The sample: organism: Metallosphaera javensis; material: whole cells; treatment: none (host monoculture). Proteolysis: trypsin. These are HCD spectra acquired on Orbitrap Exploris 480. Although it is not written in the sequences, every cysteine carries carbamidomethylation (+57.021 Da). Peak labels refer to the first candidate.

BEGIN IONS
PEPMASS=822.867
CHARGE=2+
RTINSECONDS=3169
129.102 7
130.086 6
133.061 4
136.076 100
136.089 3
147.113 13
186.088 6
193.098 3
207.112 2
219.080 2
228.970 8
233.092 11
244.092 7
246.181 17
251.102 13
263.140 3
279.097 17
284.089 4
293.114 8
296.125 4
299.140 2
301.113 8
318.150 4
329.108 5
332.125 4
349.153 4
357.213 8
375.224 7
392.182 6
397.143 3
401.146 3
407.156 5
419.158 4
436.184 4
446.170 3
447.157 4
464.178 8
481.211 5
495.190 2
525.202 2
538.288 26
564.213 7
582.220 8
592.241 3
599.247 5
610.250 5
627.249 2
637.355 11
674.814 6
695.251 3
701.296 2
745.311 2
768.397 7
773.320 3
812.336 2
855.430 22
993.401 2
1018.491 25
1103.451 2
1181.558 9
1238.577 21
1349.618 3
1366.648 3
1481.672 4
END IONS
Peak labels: 147.11 -> y_1, 246.18 -> y_2, 375.22 -> y_3, 538.29 -> y_4, 637.36 -> y_5, 768.40 -> y_6, 855.43 -> y_7, 1018.49 -> y_8, 1181.56 -> y_9, 1238.58 -> y_10, 1366.65 -> y_11, 1481.67 -> y_12, 279.10 -> b_2, 407.16 -> b_3, 464.18 -> b_4, 129.10 -> y_1-H2O, 130.09 -> y_1-NH3, 357.21 -> y_3-H2O, 1349.62 -> y_11-NH3, 674.81 -> y_11-H2O²⁺, 446.17 -> b_4-H2O, 251.10 -> a_2, 436.18 -> a_4, 186.09 -> int. QG, 219.08 -> int. SM, 244.09 -> int. DQ, 263.14 -> int. VY, 293.11 -> int. YE, 301.11 -> int. DQG, 318.15 -> int. SMV, 349.15 -> int. QGY, 392.18 -> int. VYE, 481.21 -> int. YSMV, 136.08 -> immonium Y
Peptide candidates:
- YDQGYYSMVYEVK [99%]
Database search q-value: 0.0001
Measured neutral mass: 1643.719 Da